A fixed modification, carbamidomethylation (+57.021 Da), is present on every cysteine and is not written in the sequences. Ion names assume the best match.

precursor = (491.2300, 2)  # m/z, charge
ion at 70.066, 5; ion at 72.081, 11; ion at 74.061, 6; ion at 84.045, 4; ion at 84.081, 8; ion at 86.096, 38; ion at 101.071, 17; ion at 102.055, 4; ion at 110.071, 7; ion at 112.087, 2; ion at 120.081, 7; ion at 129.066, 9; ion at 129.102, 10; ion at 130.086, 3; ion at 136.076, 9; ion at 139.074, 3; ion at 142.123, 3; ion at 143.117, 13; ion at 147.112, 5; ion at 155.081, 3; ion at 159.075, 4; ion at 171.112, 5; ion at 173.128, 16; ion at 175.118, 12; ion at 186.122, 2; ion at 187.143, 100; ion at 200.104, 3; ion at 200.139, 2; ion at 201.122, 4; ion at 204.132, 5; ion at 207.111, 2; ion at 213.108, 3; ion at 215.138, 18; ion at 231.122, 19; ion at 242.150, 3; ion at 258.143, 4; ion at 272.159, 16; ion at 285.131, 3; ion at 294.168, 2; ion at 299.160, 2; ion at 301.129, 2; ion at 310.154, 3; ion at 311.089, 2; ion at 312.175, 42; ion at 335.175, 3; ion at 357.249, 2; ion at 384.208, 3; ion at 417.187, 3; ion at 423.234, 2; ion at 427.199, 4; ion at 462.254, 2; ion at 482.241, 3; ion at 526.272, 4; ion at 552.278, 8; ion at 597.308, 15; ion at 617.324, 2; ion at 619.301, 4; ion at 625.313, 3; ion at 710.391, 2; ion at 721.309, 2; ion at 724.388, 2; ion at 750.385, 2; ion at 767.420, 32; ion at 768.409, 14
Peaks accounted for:
- 147.11: y1+
- 204.13: y2+
- 335.18: y3+
- 482.24: y4+
- 619.30: y5+
- 310.15: y5++
- 427.20: y7++
- 129.07: b2+
- 200.10: b3+
- 129.10: y1-H2O+
- 130.09: y1-NH3+
- 186.12: y2-H2O+
- 101.07: a2+
- 84.08: immonium K-NH3
- 110.07: immonium H
- 120.08: immonium F
- 136.08: immonium Y
Plausible peptides:
1. GAAYHFMGK: strong, 90%
Mods: none; Formula: C45H64N12O11S; Error: -8.5 ppm; Intensity explained: 19%; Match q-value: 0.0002; Taxon: Saccharomyces cerevisiae

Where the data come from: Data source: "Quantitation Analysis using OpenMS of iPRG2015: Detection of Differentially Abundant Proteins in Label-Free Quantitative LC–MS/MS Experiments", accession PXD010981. organism=Saccharomyces cerevisiae. Sample details: strain: S288c (ATCC 204508); material: tryptic digest of whole cells with spiked-in protein digests; spike-in mixture: sample 1. Proteins were subjected to digestion with trypsin. Spectra were recorded on Q Exactive using HCD fragmentation.